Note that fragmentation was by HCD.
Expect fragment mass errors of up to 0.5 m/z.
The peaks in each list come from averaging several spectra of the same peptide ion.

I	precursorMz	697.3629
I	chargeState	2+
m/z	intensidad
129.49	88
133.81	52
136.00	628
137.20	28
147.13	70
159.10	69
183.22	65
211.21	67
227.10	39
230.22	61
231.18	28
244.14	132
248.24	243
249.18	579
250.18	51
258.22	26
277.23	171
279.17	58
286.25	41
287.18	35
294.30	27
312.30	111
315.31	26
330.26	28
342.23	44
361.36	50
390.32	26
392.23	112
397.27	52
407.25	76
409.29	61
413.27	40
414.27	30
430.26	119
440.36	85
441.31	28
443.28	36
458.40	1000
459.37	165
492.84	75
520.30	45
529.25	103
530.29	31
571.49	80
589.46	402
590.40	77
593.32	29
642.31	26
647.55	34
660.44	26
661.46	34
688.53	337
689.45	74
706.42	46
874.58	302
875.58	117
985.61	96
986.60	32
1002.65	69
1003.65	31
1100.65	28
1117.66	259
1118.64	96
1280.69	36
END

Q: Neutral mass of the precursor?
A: Neutral mass = 2 × (m/z − 1.00728) = 1392.711 Da.

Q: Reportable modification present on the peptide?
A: No, none to report.

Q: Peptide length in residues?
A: Residue count: 11.

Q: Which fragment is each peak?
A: {"136.00": "Imm-Y", "147.13": "y1", "159.10": "Imm-W", "230.22": "y2-H2O", "248.24": "y2", "249.18": "a2", "277.23": "b2", "361.36": "y3", "392.23": "b3", "440.36": "y4-H2O", "458.40": "y4", "459.37": "y4 isotope", "520.30": "b4", "571.49": "y5-H2O", "589.46": "y5", "590.40": "y5 isotope", "706.42": "b5", "874.58": "y7", "875.58": "y7 isotope", "985.61": "y8-NH3", "986.60": "y8-NH3 isotope", "1002.65": "y8", "1003.65": "y8 isotope", "1100.65": "y9-NH3", "1117.66": "y9", "1118.64": "y9 isotope", "1280.69": "y10"}

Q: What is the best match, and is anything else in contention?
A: LYDQWVMPLTK - high, 99%

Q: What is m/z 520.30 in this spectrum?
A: Ion: b4. m/z: 520.30. Corresponds to the first 4 residues (LYDQ), charge 1+.

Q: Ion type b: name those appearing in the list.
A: b2, b3, b4 and b5.